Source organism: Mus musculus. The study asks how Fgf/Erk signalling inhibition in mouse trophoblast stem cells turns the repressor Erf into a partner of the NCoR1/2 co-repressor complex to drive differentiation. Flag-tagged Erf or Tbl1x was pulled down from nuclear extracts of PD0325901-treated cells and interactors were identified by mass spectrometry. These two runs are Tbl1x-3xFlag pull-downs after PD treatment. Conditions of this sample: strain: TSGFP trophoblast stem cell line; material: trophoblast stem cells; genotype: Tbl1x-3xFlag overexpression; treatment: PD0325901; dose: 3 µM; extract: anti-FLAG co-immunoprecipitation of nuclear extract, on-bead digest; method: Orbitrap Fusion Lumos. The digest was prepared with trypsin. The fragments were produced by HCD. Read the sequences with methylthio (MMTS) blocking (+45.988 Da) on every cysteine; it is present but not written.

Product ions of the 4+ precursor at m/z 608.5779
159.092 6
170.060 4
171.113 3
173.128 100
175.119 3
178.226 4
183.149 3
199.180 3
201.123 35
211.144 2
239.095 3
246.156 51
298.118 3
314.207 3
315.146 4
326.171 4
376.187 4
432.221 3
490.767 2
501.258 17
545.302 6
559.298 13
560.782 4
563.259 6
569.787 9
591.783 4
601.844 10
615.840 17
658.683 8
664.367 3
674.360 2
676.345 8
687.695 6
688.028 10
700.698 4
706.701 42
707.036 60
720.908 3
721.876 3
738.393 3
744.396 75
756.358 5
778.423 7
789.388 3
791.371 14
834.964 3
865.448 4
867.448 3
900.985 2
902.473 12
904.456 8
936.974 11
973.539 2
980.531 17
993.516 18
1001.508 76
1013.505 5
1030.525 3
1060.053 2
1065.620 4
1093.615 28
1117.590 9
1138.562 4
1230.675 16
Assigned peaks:
y1+: 175.119
y2+: 246.156
y4+: 432.221
y5+: 563.259
y6+: 676.345
y7+: 791.371
y8+: 904.456
y9+: 1001.508
y9++: 501.258
y10+: 1138.562
y10++: 569.787
y18+++: 658.683
y19+++: 687.695
y20+++: 706.701
y21+++: 744.396
b2+: 201.123
b3+: 314.207
y10-H2O++: 560.782
a2+: 173.128
int. IG: 171.113
int. PL-CO: 183.149
int. PL: 211.144
int. PLD: 326.171
y19+++ iso1: 688.028
y20+++ iso1: 707.036
Top hit: SIIGSPGRPFPALHPLDIMADAR
Confidence in the match: 0.99
Modifications: none
Formula: C109H175N31O30S
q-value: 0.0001
Source protein: Nuclear receptor corepressor 2 (Ncor2, Q9WU42)
Residues: 1445-1467
Organism: Mus musculus
Likely also present: WQLDNWLNK/2 at m/z 608.81, with b2+ 315.146, y5+ 674.360, y6+ 789.388, y7+ 902.473, y8+ 1030.525